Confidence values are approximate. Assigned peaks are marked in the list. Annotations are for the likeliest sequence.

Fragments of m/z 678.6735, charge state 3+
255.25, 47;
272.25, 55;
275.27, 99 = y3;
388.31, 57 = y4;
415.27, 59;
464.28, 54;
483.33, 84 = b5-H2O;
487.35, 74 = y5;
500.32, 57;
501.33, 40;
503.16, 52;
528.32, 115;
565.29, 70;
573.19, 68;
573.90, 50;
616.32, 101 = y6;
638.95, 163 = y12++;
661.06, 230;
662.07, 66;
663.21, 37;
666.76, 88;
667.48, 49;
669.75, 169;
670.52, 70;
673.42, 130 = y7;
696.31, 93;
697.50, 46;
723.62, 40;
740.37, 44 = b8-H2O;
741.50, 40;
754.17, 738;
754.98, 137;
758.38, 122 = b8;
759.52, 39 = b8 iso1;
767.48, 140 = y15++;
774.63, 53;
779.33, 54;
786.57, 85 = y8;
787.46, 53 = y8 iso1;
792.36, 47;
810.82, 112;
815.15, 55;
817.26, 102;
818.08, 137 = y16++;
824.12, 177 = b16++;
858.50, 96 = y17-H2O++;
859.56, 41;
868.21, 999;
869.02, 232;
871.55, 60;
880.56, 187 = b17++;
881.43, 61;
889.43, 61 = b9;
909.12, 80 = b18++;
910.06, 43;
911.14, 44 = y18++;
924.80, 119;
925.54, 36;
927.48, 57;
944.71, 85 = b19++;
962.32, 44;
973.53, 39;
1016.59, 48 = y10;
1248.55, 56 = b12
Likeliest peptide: VNSVTSGLMEDDLGEVLGAK (confidence 0.99)
Theoretical neutral mass: 2032.9987 Da; Precursor error: -0.0 ppm; Backbone bonds with an ion: 14 of 19; Observed mass: 2032.999 Da

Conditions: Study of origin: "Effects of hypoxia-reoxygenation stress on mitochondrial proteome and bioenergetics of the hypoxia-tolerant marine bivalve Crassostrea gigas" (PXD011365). The sample was obtained from Magallana gigas. Recorded for this sample: material: gill mitochondria; extract: phosphoprotein-enriched mitochondrial proteins. Digest: trypsin. Fragments were measured at unit resolution, so match them within 0.5 m/z.